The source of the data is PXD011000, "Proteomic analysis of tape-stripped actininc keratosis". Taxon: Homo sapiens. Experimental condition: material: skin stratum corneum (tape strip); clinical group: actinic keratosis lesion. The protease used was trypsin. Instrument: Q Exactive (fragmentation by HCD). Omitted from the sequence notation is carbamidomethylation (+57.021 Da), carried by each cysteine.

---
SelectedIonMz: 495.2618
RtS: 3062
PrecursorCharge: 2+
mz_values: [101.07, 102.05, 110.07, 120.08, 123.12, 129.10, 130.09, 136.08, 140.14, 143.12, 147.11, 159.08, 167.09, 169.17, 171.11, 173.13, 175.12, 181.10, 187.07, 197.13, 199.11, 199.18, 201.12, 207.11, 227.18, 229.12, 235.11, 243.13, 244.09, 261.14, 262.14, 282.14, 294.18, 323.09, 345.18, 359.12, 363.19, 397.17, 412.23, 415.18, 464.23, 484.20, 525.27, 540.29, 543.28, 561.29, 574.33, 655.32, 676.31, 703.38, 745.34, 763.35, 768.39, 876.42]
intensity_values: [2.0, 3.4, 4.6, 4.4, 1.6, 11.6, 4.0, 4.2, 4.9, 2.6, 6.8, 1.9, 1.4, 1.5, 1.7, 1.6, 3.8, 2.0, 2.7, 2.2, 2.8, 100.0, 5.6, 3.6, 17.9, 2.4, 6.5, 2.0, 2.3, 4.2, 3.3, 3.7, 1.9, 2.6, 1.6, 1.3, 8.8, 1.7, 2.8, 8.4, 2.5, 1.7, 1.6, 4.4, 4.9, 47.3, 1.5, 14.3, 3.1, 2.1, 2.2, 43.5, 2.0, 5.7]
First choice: LISDPTTDK, 99%
Formula: C42H72N10O17
Monoisotopic mass: 988.5077 Da
Explained intensity: 73%
Cleavages seen: 8 of 8
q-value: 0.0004
Observed mass: 988.509 Da
Cleavage: one end was not made by the enzyme
Fragment matches:
  129.10 y1-18
  130.09 y1-17
  147.11 y1
  171.11 int(PT-28)
  173.13 int(IS-28)
  181.10 int(PT-18)
  199.11 int(PT)
  199.18 a2
  201.12 int(IS)
  227.18 b2
  262.14 y2
  345.18 y3-18
  363.19 y3
  415.18 int(DPTT)
  464.23 y4
  543.28 y5-18
  561.29 y5
  676.31 y6
  745.34 y7-18
  763.35 y7
  876.42 y8